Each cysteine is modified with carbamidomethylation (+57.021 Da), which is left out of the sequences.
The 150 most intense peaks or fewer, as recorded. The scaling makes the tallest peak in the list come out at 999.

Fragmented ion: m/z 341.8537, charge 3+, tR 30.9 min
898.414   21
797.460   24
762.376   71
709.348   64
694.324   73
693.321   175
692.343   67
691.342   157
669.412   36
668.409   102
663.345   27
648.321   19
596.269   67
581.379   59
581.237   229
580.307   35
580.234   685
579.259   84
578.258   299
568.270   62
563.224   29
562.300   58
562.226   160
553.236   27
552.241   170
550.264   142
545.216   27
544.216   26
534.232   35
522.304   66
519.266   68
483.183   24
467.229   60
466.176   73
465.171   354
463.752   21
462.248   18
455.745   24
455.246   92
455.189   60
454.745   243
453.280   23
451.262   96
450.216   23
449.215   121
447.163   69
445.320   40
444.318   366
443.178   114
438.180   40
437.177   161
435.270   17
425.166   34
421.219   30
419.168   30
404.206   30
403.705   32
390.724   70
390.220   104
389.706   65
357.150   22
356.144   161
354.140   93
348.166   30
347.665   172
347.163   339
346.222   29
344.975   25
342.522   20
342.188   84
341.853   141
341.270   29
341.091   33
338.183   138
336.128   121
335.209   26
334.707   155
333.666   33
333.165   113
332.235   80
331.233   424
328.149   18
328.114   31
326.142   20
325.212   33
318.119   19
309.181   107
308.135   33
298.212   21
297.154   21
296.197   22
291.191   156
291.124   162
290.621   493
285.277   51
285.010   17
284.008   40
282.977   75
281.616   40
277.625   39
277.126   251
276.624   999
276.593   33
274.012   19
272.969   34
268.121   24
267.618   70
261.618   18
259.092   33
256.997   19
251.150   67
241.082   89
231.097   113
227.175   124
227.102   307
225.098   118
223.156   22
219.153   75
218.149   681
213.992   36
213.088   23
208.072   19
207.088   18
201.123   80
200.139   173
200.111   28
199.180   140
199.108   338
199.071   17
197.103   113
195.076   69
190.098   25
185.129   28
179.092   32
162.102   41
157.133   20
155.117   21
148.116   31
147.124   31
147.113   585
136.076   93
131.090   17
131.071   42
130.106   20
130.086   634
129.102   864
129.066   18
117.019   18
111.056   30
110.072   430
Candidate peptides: {"PEESHLLAK": "confident"}
Precursor error: -0.4 ppm; Intensity explained: 68%; Bond coverage: 8 of 8; Order not fixed by the main ion series: none
Marked peaks: 110.07 imm H, 129.10 y1-H2O+, 130.09 y1-NH3+, 130.11 y1-H2O+ isotope, 131.09 y1-NH3+ isotope, 147.11 y1+, 148.12 y1+ isotope, 157.13 LA-CO internal, 185.13 LA internal, 197.10 SH-CO internal, 199.11 a2+, 199.18 LL-CO internal, 200.11 a2+ isotope, 200.14 y2-H2O+, 201.12 y2-NH3+, 207.09 SH-H2O internal, 218.15 y2+, 219.15 y2+ isotope, 223.16 HL-CO internal, 225.10 SH internal, 227.10 b2+, 227.18 LL internal, 231.10 EE-CO internal, 241.08 EE-H2O internal, 251.15 HL internal, 259.09 EE internal, 281.62 b5-H2O++, 290.62 b5++, 291.12 b5++ isotope, 291.19 y5++, 298.21 LLA internal, 328.15 a3+, 331.23 y3+, 332.24 y3+ isotope, 334.71 y6++, 335.21 y6++ isotope, 336.13 ESH-H2O internal, 338.18 SHL internal, 341.85 precursor+++, 342.19 precursor+++ isotope, 342.52 precursor+++ 2nd isotope, 347.16 b6++, 347.67 b6++ isotope, 348.17 b6++ 2nd isotope, 354.14 ESH internal, 356.14 b3+, 357.15 b3+ isotope, 390.22 y7-H2O++, 390.72 y7-H2O++ isotope, 403.71 b7++, 404.21 b7++ isotope, 425.17 b4-H2O+, 435.27 HLLA internal, 443.18 b4+, 444.32 y4+, 445.32 y4+ isotope, 451.26 SHLL internal, 454.75 y8-H2O++, 455.25 y8-H2O++ isotope, 455.75 y8-H2O++ 2nd isotope, 463.75 y8++, 483.18 EESH internal, 552.24 a5+, 562.23 b5-H2O+, 563.22 b5-H2O+ isotope, 580.23 b5+, 581.24 b5+ isotope, 581.38 y5+, 668.41 y6+, 669.41 y6+ isotope, 693.32 b6+, 694.32 b6+ isotope

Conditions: The sample is from Homo sapiens. Proteins were digested with trypsin. Precursors were fragmented using HCD.